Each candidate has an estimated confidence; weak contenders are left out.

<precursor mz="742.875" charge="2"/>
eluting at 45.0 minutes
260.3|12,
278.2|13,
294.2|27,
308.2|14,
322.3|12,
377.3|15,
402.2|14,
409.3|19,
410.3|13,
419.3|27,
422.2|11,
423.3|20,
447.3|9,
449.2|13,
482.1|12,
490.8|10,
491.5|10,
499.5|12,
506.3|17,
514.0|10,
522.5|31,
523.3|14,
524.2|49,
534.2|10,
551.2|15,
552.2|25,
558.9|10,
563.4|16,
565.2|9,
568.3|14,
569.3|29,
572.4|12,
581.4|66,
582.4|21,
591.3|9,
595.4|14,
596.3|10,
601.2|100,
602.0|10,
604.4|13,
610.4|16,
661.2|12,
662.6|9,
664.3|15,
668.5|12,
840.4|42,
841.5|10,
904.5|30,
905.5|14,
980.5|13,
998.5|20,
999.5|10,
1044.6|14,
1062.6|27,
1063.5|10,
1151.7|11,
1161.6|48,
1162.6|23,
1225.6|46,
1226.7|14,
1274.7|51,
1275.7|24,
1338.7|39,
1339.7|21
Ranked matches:
- LREQM(+15.99)TEGTYLK | 90%
PTMs: oxidation on M5 | Chemical formula: C63H105N17O22S | Calculated monoisotopic mass: 1483.7341 Da | Matched intensity: 29% | Precursor neutral mass: 1483.735 Da
Ions assigned: 260.3 -> y2; 423.3 -> y3; 524.2 -> y4; 581.4 -> y5; 582.4 -> y5 iso1; 904.5 -> b7; 905.5 -> b7 iso1; 1044.6 -> b9-H2O; 1062.6 -> b9; 1063.5 -> b9 iso1; 1225.6 -> b10; 1226.7 -> b10 iso1; 1338.7 -> b11; 1339.7 -> b11 iso1

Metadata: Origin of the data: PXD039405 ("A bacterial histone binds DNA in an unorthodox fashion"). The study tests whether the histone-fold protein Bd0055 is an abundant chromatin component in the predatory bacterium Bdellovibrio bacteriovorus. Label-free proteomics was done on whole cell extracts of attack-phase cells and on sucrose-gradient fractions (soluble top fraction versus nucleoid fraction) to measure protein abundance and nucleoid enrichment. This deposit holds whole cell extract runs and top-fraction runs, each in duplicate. Sample conditions: organism: Bdellovibrio bacteriovorus; material: cells; extract: sucrose gradient top fraction (soluble cytosolic proteins); method: LTQ Orbitrap Velos, CID, 120 min stepped gradient. Protease for the digest: trypsin. Ions fragmented via CID. The fragment scans are low resolution (about ±0.5 m/z).